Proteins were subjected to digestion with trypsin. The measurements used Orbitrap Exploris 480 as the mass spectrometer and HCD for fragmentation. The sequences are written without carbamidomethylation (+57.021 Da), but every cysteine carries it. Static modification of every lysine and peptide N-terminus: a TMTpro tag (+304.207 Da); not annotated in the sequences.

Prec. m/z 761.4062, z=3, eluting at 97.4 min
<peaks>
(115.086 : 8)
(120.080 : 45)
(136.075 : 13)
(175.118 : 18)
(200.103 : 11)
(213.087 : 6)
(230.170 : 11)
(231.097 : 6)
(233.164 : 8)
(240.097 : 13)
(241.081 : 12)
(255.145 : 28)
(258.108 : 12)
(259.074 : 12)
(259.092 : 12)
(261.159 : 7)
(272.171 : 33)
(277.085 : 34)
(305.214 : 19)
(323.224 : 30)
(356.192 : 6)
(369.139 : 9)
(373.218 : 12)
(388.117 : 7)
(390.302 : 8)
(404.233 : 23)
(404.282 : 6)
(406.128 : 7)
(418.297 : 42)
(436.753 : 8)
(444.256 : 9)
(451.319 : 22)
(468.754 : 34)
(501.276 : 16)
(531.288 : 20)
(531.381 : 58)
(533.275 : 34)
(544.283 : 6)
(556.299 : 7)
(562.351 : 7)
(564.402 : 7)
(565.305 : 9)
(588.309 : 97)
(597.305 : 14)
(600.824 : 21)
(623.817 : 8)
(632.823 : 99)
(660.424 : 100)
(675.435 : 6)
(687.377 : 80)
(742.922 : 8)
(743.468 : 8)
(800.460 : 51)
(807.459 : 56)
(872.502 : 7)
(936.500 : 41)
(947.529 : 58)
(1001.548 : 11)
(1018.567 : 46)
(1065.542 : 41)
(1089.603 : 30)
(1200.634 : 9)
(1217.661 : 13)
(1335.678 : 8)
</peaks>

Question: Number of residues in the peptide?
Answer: 18 amino acid residues.

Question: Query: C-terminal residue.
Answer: Arginine [R].

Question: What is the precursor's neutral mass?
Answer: Taking the proton mass 1.00728 off the m/z and then multiplying by 3 gives 2281.197 Da.

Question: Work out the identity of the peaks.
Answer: 175.118 is y_1; 272.171 is y_2; 373.218 is y_3; 444.256 is y_4; 531.288 is y_5; 588.309 is y_6; 687.377 is y_7; 800.460 is y_8; 947.529 is y_9; 1018.567 is y_10; 1089.603 is y_11; 1217.661 is y_12; 418.297 is b_1; 531.381 is b_2; 660.424 is b_3; 807.459 is b_4; 936.500 is b_5; 1065.542 is b_6; 1335.678 is b_9; 255.145 is y_2-NH3; 356.192 is y_3-NH3; 1001.548 is y_10-NH3; 501.276 is y_10-NH3 2+; 1200.634 is y_12-NH3; 600.824 is y_12-NH3 2+; 872.502 is b_5-CH4SO; 390.302 is a_1; 200.103 is QA internal; 231.097 is EE-CO internal; 233.164 is FL-CO internal; 240.097 is EQ-H2O internal; 241.081 is EE-H2O internal; 258.108 is EQ internal; 259.074 is EM[Oxidation]-H2O internal; 259.092 is EE internal; 261.159 is FL internal; 277.085 is EM[Oxidation] internal; 388.117 is EM[Oxidation]E-H2O internal; 406.128 is EM[Oxidation]E internal; 120.080 is imm. F; 305.214 is whole tag

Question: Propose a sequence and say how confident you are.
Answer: LLEM[Oxidation]EEQAAFLVGSATPR
Reliability: 0.99
Alternative assignments: none

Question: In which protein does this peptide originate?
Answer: Amine oxidase [copper-containing] 3 (AOC3, Q16853), residues 568 to 585.

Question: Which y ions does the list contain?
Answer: y1, y2, y3, y4, y5, y6, y7, y8, y9, y10, y11 and y12.

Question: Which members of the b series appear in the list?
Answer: b1, b2, b3, b4, b5, b6 and b9.

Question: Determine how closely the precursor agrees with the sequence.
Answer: Using the theoretical m/z of 761.4056, one obtains an error of +0.8 ppm.